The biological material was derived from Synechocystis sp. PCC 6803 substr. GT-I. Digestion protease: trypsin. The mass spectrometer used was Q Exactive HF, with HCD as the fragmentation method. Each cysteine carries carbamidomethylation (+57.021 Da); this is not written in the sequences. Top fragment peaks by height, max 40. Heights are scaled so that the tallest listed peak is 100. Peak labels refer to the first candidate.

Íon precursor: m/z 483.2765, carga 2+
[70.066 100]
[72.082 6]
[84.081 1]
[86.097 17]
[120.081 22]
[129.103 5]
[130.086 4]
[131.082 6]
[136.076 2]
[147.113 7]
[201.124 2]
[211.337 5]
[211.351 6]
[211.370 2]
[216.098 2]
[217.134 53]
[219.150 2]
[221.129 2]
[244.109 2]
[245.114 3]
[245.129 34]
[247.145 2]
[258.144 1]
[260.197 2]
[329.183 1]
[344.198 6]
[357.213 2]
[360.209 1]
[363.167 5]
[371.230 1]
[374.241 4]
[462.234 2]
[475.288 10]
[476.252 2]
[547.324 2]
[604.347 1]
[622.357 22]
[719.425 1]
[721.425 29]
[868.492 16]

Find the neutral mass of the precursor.
Applying (m/z − 1.00728) × 2 yields 964.538 Da.

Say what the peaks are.
70.066 = P immonium; 72.082 = V immonium; 84.081 = K-NH3 immonium; 86.097 = L/I immonium; 120.081 = F immonium; 129.103 = y_1-H2O; 130.086 = y_1-NH3; 147.113 = y_1; 216.098 = internal TN; 217.134 = a_2; 219.150 = internal FV-CO; 245.129 = b_2; 247.145 = internal FV; 260.197 = y_2; 329.183 = internal TNL; 344.198 = b_3; 357.213 = y_3-NH3; 363.167 = internal FTN; 374.241 = y_3; 462.234 = internal VFTN; 475.288 = y_4; 476.252 = internal FTNL; 604.347 = y_5-H2O; 622.357 = y_5; 721.425 = y_6; 868.492 = y_7

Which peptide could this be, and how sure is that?
PFVFTNLK
Match confidence: very high, 99%

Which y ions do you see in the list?
y1, y2, y3, y4, y5, y6 and y7.

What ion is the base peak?
The annotation at m/z 70.066 is P immonium, which stands for the immonium ion of proline.

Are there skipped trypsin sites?
Missed cleavages: none.

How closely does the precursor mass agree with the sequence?
The error is +0.3 ppm, given a calculated m/z of 483.2764.